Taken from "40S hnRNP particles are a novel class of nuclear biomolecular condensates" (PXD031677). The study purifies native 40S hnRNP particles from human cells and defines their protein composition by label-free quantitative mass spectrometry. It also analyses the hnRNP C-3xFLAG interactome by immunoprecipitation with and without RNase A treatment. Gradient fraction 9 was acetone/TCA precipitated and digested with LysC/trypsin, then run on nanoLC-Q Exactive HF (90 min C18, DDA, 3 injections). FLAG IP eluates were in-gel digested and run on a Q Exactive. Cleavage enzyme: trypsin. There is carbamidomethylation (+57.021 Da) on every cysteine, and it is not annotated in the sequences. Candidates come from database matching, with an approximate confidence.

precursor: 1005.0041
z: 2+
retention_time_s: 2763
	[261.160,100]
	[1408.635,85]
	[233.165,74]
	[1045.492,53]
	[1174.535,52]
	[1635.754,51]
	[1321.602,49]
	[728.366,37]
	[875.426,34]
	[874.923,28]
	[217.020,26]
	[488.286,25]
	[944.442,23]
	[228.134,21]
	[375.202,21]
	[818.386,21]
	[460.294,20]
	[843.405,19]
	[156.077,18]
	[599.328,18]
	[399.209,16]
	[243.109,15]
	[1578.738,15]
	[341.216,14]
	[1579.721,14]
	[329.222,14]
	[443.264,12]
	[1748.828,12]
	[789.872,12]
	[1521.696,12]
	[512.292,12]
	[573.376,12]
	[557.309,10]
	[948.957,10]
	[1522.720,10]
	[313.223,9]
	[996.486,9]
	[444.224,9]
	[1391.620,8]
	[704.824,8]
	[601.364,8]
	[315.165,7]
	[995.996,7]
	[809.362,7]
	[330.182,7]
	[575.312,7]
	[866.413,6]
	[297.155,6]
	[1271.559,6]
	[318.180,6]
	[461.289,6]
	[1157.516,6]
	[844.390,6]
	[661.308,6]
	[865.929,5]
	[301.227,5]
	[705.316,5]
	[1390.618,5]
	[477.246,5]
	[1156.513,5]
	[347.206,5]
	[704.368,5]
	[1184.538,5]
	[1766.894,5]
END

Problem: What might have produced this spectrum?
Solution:
#1 LFIGGLSFETTDESLRSH (secure, 99%)

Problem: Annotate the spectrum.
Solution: 156.08 y1, 228.13 IGG internal, 233.17 a2, 243.11 y2, 261.16 b2, 315.17 GGLS internal, 318.18 FIG internal, 341.22 IGGL internal, 375.20 FIGG internal, 399.21 y3, 460.29 a5, 488.29 b5, 512.29 y4, 573.38 a6, 599.33 y5, 601.36 b6, 661.31 y11++, 704.82 y12++, 728.37 y6, 789.87 y14++, 818.39 y15++, 843.41 y7, 865.93 y16-H2O++, 866.41 y16-NH3++, 874.92 y16++, 875.43 b16-NH3++, 944.44 y8, 996.00 precursor-H2O++, 996.49 precursor-NH3++, 1045.49 y9, 1156.51 y10-H2O, 1157.52 y10-NH3, 1174.54 y10, 1321.60 y11, 1390.62 y12-H2O, 1391.62 y12-NH3, 1408.64 y12, 1578.74 y14, 1635.75 y15, 1748.83 y16, 1766.89 b16